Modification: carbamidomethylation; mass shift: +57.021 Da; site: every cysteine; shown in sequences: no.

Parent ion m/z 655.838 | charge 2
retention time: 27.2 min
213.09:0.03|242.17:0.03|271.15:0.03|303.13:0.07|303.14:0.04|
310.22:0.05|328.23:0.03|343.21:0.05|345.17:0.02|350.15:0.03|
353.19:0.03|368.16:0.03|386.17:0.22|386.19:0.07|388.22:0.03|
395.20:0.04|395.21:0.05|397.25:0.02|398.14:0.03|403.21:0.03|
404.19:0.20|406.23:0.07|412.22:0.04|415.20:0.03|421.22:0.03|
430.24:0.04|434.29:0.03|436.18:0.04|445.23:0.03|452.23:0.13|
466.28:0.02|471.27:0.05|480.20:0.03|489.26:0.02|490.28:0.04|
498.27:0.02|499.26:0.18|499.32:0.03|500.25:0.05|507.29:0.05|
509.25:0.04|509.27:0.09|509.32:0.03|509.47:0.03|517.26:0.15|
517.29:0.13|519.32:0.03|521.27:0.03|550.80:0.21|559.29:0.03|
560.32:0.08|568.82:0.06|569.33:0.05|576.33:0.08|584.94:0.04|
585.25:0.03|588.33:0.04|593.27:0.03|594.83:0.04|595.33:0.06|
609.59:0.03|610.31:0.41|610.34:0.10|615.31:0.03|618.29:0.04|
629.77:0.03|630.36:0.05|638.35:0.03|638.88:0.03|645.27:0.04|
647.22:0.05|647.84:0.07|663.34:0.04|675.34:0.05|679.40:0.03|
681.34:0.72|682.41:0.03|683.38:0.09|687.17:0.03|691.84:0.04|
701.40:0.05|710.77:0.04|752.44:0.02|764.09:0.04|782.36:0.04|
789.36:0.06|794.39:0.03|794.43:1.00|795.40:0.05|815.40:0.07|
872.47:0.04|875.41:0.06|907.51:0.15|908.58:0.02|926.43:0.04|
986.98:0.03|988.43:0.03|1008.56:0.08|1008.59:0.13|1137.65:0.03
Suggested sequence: SSQTILATGGYGR (confidence 0.99)
PTMs: none; Bonds covered: 9 of 12; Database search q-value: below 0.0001; Protein's organism: Arabidopsis thaliana; Observed mass: 1309.661 Da; Order not fixed by the main ion series: Y11-R13
Peaks accounted for:
  303.13 b3
  386.17 b4-H2O
  395.20 y3
  404.19 b4
  452.23 y4
  499.26 b5-H2O
  500.25 b5-NH3
  509.25 y5
  517.26 b5
  568.82 y11++
  593.27 y6-NH3
  610.31 y6
  630.36 b6
  663.34 y7-H2O
  681.34 y7
  683.38 b7-H2O
  701.40 b7
  794.43 y8
  907.51 y9
  1008.56 y10

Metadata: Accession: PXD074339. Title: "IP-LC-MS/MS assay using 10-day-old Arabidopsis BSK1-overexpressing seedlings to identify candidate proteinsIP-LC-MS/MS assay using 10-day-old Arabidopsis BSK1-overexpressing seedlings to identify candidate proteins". Material from Arabidopsis thaliana was analysed. Conditions of this sample: material: seedlings; time: 10 days; extract: anti-GFP immunoprecipitation. enzyme=trypsin. Setup: timsTOF Pro, CID.